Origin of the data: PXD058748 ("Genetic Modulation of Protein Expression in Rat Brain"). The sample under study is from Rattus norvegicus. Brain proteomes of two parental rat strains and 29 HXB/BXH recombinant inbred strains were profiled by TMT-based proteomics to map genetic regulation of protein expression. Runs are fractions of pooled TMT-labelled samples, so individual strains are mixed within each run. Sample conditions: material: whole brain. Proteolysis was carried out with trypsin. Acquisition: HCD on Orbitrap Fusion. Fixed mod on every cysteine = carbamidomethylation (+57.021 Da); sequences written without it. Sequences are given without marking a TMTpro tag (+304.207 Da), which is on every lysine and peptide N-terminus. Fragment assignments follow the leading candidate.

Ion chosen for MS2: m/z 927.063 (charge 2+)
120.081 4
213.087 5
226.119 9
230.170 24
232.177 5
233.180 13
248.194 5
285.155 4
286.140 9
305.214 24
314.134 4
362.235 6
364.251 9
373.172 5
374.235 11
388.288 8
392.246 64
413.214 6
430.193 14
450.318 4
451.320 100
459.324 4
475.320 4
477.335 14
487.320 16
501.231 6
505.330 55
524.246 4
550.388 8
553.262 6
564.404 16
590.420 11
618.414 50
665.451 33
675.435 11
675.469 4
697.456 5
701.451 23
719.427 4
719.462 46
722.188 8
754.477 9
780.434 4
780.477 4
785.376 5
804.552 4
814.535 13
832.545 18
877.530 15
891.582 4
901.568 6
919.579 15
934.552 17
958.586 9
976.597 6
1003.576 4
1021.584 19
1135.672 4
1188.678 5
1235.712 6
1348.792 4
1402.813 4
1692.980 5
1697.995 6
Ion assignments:
mz,ion
451.320,y1
392.246,b1
505.330,b2
618.414,b3
719.462,b4
665.451,y3
305.214,whole tag
701.451,b4-H2O
1021.584,y7
832.545,b5
934.552,y6
564.404,y2
487.320,b2-H2O
877.530,y5
919.579,b6
477.335,a2
814.535,b5-H2O
590.420,a3
958.586,b7-H2O
364.251,a1
1235.712,y9
901.568,b6-H2O
976.597,b7
1188.678,b9
213.087,PD internal
804.552,a5
1348.792,y10
1003.576,y7-H2O
780.477,y4
314.134,PDT internal
891.582,a6
1402.813,b11
Likeliest peptide: SLLTLSGPDTLK - 99%
Modified residues: only the fixed ones
Chemical formula: C71[13C]14H147N15[15N]4O25
Monoisotopic mass: 1852.1167 Da
Share of listed intensity explained: 74%
Cleavages seen: 11 of 11
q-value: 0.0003
Protein: FERM and PDZ domain-containing protein 4 (Frmpd4, A0A8I6ALA6)
Residues: 629-640
Measured neutral mass: 1852.111 Da